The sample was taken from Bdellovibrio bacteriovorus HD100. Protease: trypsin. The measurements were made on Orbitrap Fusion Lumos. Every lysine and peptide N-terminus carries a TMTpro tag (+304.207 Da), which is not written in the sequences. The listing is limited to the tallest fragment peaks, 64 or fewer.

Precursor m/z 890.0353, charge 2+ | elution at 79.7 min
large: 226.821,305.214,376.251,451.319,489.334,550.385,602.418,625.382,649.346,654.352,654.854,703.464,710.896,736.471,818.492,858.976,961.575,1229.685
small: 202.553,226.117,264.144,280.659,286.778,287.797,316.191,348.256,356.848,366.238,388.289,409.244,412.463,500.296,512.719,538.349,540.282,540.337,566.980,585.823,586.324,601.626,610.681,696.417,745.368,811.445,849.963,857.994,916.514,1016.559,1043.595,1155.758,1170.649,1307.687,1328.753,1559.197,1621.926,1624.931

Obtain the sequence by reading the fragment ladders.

Precursor record: m/z 890.0353 | charge 2+ | neutral mass 1778.056 Da.

y ions, from the C-terminus, starting at water plus a proton (19.018):
y1 451.319: +432.301 = K(+304.21)
y2 550.385: +99.066 = V
y3 736.471: +186.086 = W
y5 961.575: +225.104 = a gap that fits P + Q (order open)
From the end of the y ladder to the whole peptide (MH+): 817.49 = unidentified residues

b series, reading in from the N-terminus, initial value a proton (1.007):
b1 376.251: +375.244 = A with the terminal +304.21
b2 489.334: +113.083 = L/I
b3 602.418: +113.084 = L/I
b4 703.464: +101.046 = T
b5 818.492: +115.028 = D
b7 1043.595: +225.103 = a gap that fits P + Q (order open)
b8 1229.685: +186.090 = W
b9 1328.753: +99.068 = V
Last b ion to MH+ minus water: 432.30 = K(+304.21)

What the steps support is ALLTD(225.103 Da)WVK; they leave the rest open. I and L are not distinguished.

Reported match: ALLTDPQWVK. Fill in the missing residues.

PQ weighs 225.111, for the gap of 225.103.
The whole peptide comes to 1778.059 Da, against 1778.056 measured.

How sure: high, 99%
Fragment annotation: 451.319 [y1+], 550.385 [y2+], 736.471 [y3+], 961.575 [y5+], 376.251 [b1+], 489.334 [b2+], 602.418 [b3+], 703.464 [b4+], 818.492 [b5+], 1043.595 [b7+], 1229.685 [b8+], 1328.753 [b9+], 348.256 [a1+], 226.117 [internal PQ], 305.214 [intact tag]